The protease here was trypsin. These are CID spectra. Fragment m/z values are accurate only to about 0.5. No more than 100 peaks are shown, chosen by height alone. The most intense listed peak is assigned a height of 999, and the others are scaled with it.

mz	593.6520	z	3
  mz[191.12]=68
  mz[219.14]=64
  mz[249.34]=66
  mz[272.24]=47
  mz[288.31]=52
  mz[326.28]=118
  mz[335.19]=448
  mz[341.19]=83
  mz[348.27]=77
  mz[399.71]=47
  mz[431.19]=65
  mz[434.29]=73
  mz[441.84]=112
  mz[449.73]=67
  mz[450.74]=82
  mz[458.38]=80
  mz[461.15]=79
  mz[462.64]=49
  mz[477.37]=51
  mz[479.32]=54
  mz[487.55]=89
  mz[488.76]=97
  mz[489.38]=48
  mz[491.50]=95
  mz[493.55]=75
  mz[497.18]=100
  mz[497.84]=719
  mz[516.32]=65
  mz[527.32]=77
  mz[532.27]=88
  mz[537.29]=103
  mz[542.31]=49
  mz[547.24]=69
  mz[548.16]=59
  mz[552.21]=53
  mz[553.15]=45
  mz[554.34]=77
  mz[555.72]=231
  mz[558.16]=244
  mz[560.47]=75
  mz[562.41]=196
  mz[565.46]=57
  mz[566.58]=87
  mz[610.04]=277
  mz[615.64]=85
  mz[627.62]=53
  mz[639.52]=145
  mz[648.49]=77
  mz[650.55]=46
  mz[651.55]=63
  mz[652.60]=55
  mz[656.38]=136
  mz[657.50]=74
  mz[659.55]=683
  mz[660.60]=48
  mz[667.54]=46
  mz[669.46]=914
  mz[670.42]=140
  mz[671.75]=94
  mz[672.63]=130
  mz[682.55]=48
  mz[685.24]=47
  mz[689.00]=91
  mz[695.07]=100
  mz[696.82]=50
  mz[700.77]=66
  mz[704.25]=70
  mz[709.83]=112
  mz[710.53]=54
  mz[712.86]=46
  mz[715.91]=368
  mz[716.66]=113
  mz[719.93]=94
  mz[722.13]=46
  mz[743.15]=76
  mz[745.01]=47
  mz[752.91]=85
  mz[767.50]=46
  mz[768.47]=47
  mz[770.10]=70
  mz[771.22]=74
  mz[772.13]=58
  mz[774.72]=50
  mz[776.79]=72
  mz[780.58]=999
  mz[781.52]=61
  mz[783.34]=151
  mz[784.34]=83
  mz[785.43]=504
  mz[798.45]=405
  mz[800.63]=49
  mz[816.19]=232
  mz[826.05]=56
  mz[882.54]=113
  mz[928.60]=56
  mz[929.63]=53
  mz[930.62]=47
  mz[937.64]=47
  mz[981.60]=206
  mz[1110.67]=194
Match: no reliable match
Precursor neutral mass: 1777.934 Da